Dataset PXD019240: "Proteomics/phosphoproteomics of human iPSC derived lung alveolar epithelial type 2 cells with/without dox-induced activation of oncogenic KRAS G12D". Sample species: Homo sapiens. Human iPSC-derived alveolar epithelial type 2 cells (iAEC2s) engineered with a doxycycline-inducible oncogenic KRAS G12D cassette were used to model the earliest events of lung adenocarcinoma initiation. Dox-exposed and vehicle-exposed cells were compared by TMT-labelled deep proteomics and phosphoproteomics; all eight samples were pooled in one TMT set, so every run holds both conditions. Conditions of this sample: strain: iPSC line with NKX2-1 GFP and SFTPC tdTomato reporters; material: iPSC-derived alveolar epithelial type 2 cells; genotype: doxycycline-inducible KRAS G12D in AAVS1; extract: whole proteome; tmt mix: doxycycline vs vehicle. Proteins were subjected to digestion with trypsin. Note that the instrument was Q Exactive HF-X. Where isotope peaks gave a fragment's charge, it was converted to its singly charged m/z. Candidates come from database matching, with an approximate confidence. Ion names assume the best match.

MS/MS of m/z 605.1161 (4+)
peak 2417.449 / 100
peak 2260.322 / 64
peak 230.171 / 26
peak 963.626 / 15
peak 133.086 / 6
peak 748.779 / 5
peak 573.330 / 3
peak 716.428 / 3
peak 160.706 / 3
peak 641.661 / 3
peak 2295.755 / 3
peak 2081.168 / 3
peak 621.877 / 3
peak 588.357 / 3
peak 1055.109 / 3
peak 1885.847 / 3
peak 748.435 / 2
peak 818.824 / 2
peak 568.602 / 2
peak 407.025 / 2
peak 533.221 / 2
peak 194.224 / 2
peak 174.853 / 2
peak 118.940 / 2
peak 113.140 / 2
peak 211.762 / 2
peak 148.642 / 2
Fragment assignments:
m/z 230.17: cleaved tag
m/z 588.36: y6 2+
m/z 621.88: b7 2+
m/z 963.63: y4
m/z 2417.45: precursor
Peptide: [+42.0106]-AGEK[+229.1629]VEK[+229.1629]PDTK[+229.1629]EK[+229.1629], 60%
Precursor neutral mass: 2416.435 Da